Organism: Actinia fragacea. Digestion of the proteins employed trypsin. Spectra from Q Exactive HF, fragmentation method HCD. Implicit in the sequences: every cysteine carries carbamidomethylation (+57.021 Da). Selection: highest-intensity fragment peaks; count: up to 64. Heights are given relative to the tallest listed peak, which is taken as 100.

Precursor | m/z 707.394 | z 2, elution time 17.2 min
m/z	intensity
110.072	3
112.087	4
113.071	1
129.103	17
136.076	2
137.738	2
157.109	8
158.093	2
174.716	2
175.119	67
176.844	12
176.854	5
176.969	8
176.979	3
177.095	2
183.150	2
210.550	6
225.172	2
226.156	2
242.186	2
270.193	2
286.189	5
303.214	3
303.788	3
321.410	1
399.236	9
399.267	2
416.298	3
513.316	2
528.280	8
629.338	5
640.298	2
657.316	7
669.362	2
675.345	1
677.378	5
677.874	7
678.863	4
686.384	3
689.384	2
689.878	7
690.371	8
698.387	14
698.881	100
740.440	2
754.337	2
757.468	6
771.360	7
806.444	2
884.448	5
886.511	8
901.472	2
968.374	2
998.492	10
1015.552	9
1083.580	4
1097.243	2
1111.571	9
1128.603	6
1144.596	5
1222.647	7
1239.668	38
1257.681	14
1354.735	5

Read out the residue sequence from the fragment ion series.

The precursor m/z of 707.394 at charge 2+ translates to a neutral mass of 1412.773 Da.

Take water plus a proton (19.018) as the start and read the y series from the C-terminus:
y1 175.119: +156.101 = R
y2 303.214: +128.095 = K
y3 416.298: +113.084 = L/I
y? 757.468: +341.170 = a stretch of undetermined residues
y? 886.511: +129.043 = E
y? 1015.552: +129.041 = E
y? 1144.596: +129.044 = E
y? 1257.681: +113.085 = L/I
Intact peptide (MH+) less the final y ion: 156.10 = R

b series, N-terminal end first, starting from the mass of a proton (1.007):
b2 270.193: +269.186 = possibly L/I + R
b3 399.236: +129.043 = E
b4 528.280: +129.044 = E
b5 657.316: +129.036 = E
b6 771.360: +114.044 = N
b7 884.448: +113.088 = L/I
b8 998.492: +114.044 = N
b9 1111.571: +113.079 = L/I
b10 1239.668: +128.097 = K
MH+ less water exceeds the last b ion by 156.10, corresponding to R

So the match is RLEEENINLKR, and its mass works out to 1412.774 Da. The masses do not tell L from I, so that choice is not read from the ladders.

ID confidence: 99%
Ion assignments:
m/z 112.087: immonium R-NH3
m/z 157.109: y1-H2O
m/z 158.093: y1-NH3
m/z 175.119: y1
m/z 242.186: internal LK
m/z 270.193: b2
m/z 286.189: y2-NH3
m/z 303.214: y2
m/z 399.236: b3
m/z 399.267: y3-NH3
m/z 416.298: y3
m/z 513.316: y4-NH3
m/z 528.280: b4
m/z 629.338: y10(2+)
m/z 640.298: b5-NH3
m/z 657.316: b5
m/z 698.387: precursor-H2O(2+)
m/z 698.881: precursor-NH3(2+)
m/z 740.440: y6-NH3
m/z 754.337: b6-NH3
m/z 757.468: y6
m/z 771.360: b6
m/z 884.448: b7
m/z 886.511: y7
m/z 998.492: b8
m/z 1015.552: y8
m/z 1083.580: a9
m/z 1111.571: b9
m/z 1144.596: y9
m/z 1222.647: b10-NH3
m/z 1239.668: b10
m/z 1257.681: y10